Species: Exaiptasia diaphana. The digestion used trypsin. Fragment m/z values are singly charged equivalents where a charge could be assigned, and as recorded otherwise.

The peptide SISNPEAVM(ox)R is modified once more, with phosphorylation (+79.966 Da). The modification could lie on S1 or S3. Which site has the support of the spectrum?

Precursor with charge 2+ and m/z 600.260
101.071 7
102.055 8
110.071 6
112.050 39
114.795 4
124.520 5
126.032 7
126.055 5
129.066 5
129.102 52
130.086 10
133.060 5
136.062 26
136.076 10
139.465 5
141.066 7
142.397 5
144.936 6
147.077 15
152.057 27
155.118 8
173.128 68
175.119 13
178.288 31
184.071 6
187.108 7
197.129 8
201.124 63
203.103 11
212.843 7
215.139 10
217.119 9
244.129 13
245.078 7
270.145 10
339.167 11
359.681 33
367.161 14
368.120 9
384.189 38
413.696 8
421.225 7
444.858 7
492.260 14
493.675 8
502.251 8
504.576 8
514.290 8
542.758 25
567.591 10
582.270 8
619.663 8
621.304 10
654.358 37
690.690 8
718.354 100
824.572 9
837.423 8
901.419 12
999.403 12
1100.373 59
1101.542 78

The signal assigned to b2 at 201.124 and y8 at 999.403 is compatible with S3 and not with S1. The modification is placed on S3, which gives SIS(ph)NPEAVM(ox)R.

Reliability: 99%
What each peak is: y6 718.354, a2 173.128, b2 201.124, b4-H3PO4 384.189, y6-CH4SO 654.358, y6(2+) 359.681, y4 492.260, y1 175.119, y8-H3PO4 901.419, y8 999.403, y5 621.304, b3-H3PO4 270.145, b3 368.120, immonium E 102.055, y3 421.225